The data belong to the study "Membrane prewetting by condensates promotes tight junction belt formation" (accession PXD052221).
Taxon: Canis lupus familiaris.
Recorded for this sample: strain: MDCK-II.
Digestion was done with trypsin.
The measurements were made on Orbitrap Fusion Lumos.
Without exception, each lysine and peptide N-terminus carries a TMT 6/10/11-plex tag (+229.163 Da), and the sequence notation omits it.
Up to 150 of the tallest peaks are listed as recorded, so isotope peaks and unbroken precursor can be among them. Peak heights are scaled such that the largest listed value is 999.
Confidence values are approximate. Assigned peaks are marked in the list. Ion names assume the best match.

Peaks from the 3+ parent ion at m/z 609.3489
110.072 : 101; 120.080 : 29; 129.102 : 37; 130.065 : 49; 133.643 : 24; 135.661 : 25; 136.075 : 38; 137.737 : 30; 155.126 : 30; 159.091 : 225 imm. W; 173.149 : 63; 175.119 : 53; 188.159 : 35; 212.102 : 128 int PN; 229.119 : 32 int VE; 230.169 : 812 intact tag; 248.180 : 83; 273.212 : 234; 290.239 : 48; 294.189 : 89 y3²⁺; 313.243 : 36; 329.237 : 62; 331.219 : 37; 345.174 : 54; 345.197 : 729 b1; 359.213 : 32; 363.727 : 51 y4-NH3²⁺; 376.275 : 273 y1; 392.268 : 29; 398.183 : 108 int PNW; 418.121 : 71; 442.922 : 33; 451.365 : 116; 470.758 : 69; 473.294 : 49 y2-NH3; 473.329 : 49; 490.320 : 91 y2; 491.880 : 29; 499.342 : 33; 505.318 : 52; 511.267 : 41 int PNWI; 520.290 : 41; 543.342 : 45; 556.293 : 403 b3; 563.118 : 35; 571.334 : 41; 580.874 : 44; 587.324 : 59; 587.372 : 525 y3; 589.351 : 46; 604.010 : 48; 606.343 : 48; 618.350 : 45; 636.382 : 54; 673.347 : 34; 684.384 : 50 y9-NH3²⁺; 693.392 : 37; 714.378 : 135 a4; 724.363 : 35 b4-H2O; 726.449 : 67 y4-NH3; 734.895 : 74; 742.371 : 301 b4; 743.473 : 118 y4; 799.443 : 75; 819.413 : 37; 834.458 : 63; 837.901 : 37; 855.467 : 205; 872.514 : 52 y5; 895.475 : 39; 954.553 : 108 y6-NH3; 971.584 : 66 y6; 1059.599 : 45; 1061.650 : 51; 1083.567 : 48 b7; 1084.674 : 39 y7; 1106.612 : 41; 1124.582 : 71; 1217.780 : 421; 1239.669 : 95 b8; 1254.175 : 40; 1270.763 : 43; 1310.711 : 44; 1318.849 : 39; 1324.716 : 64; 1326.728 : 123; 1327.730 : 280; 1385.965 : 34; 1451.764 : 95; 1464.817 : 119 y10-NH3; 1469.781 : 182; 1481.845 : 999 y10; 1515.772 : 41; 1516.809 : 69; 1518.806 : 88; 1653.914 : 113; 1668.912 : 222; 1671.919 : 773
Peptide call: DPNWIVERPNK
Reliability: 0.99
PTMs: only the fixed ones; Formula: C77[13C]8H134N20[15N]2O22; Precursor mass error: -0.2 ppm; Bond coverage: 9 of 10; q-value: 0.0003; Source protein: Protein CASC3 (CASC3, A0A8C0Q268); Organism: Canis lupus